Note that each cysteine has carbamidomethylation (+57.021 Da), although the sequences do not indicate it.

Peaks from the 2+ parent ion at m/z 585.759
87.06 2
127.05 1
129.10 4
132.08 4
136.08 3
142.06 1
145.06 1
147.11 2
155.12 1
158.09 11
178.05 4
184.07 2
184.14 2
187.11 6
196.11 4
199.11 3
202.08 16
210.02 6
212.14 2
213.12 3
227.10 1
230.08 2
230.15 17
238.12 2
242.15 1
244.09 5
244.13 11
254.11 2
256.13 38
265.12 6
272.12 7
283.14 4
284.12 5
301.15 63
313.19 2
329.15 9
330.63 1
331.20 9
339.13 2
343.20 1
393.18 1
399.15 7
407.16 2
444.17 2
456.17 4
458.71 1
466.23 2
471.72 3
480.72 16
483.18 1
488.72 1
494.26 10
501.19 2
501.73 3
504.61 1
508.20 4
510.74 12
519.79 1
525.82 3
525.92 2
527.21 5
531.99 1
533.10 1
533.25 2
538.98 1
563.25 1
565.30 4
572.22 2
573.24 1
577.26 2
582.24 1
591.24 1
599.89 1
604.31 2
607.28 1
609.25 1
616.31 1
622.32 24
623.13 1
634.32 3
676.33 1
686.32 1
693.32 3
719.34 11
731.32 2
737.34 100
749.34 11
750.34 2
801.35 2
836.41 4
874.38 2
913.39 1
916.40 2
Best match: no confident match

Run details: Sample from Mus musculus. Sample conditions: material: keratinocytes; genotype: Cre-inducible TurboID-MAP3K1 transgenic. Proteins were subjected to digestion with trypsin. Mass spectrometer Orbitrap Eclipse, fragmentation HCD.